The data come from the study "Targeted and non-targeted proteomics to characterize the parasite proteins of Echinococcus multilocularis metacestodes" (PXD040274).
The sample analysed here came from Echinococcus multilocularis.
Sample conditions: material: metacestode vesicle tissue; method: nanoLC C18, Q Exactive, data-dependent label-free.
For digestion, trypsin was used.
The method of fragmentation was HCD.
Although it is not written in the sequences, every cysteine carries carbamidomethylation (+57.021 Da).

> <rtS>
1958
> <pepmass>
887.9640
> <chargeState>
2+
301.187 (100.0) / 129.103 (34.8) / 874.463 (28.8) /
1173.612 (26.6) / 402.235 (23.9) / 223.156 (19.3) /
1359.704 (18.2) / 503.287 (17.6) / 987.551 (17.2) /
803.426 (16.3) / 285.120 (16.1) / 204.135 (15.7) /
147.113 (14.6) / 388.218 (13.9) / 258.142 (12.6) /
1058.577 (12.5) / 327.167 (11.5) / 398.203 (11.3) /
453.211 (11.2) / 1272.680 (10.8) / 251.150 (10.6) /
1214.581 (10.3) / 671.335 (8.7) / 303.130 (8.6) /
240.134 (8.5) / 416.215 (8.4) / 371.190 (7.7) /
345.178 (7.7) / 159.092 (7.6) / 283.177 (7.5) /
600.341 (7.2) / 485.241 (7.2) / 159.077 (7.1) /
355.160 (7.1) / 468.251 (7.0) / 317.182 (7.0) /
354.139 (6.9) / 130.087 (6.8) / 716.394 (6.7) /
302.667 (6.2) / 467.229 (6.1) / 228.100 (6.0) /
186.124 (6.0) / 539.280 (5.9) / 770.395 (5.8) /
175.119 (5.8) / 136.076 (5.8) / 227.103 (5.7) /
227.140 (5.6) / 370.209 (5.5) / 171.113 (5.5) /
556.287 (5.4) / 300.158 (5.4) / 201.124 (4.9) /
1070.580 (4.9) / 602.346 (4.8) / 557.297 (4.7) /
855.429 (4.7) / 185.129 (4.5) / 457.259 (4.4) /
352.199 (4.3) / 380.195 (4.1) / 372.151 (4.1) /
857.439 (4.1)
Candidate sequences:
* ASSGLSVDALASNVTTPGK (99%)
Modified residues: none
Calculated monoisotopic mass: 1773.9109 Da
Mass error: +1.5 ppm
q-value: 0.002
Protein match: Galectin carbohydrate recognition domain (EmuJ_000226500, A0A087W1R9)
Residues: 240-258
Organism: Echinococcus multilocularis
Specificity: one end was not made by the enzyme
Residues the ladder does not order: A1-S2, S3-G4
Peak identities:
- 129.10: y1-18
- 130.09: y1-17
- 147.11: y1
- 159.08: b2
- 171.11: internal GL
- 185.13: internal AL
- 186.12: y2-18
- 201.12: internal LS
- 204.14: y2
- 228.10: b3-18
- 283.18: y3-18
- 285.12: b4-18
- 300.16: internal DAL
- 301.19: y3
- 303.13: b4
- 345.18: internal SSGL
- 371.19: internal DALA
- 388.22: a5
- 398.20: b5-18
- 402.24: y4
- 416.22: b5
- 503.29: y5
- 602.35: y6
- 716.39: y7
- 803.43: y8
- 857.44: y9-17
- 874.46: y9
- 987.55: y10
- 1058.58: y11
- 1173.61: y12
- 1272.68: y13
- 1359.70: y14